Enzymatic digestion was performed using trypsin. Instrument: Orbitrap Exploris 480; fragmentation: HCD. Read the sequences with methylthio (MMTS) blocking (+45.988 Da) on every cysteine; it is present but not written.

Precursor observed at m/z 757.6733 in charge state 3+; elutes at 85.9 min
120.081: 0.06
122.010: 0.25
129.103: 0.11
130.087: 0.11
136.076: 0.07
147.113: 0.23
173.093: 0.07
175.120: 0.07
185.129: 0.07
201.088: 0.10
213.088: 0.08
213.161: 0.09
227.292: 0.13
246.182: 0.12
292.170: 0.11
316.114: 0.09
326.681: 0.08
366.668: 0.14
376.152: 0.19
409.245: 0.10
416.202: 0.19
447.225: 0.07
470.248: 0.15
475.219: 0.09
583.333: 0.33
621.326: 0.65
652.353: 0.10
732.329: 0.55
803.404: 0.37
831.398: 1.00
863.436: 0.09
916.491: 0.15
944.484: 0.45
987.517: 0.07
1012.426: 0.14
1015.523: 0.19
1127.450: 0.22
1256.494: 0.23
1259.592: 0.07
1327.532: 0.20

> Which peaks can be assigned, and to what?
147.113  y1
246.182  y2
409.245  y3
621.326  y5
863.436  y7
1012.426  y8
1127.450  y9
1256.494  y10
1327.532  y11
470.248  b4
583.333  b5
292.170  b5(2+)
732.329  b6
366.668  b6(2+)
831.398  b7
416.202  b7(2+)
944.484  b8
1015.523  b9
1259.592  b11
129.103  y1-18
130.087  y1-17
803.404  a7
916.491  a8
173.093  int. AE-28
185.129  int. LA
201.088  int. AE
213.088  int. PD
213.161  int. VL
316.114  int. AED
376.152  int. PDY
475.219  int. PDYV
136.076  immonium Y

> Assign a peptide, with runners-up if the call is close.
RNAQLCVLAEDCNQPDYVK
Probability: 99%
Other candidates: none

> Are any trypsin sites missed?
1, C-terminal to R1.